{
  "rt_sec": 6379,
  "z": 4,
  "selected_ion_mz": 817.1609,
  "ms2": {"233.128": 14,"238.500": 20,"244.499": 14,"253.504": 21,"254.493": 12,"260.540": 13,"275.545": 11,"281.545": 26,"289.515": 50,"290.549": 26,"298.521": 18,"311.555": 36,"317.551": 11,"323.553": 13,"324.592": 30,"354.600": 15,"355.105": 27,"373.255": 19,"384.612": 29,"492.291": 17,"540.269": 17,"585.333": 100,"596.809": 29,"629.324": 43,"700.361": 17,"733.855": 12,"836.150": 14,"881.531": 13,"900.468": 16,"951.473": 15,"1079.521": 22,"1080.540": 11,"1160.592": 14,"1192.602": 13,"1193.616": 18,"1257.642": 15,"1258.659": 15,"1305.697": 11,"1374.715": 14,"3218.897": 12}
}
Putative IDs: {"DMVQNHLLQLLC(cam)LVAMEPPYSLDPDVVR": "90%"}
Mods: carbamidomethylation on C12
Elemental formula: C144H233N37O43S3
Calculated monoisotopic mass: 3264.6345 Da
Precursor mass error: -6.1 ppm
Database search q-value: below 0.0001
Protein: Glucose-6-phosphate 1-dehydrogenase (zwf1, A0A0K2GB65)
Protein's organism: Nitrospira moscoviensis
Measured neutral mass: 3264.614 Da
Stretches of unproven order: D1-L8, C12-E17, P19-Y20, S21-L22, P24-D25, V26-R28
Peak identities: 373.255 y3, 492.291 int. HLLQ, 540.269 b9++, 585.333 y5, 596.809 b10++, 629.324 y11++, 700.361 y6, 900.468 y8, 951.473 b8, 1079.521 b9, 1160.592 y10, 1192.602 b10, 1193.616 b10 iso1, 1257.642 y11, 1305.697 b11

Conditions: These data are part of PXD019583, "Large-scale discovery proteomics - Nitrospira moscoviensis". The sample was sourced from Nitrospira moscoviensis. Sample details: run type: fraction series; strain: M-1; genome: NZ_CP011801.1; material: cells; medium: NOB mineral salts medium with nitrite; setting: membrane bioreactor, steady state; extract: soluble protein fraction, high pH reversed-phase fractionated; fraction: high pH fraction 8. Digestion was done with trypsin. Data acquired on Q Exactive.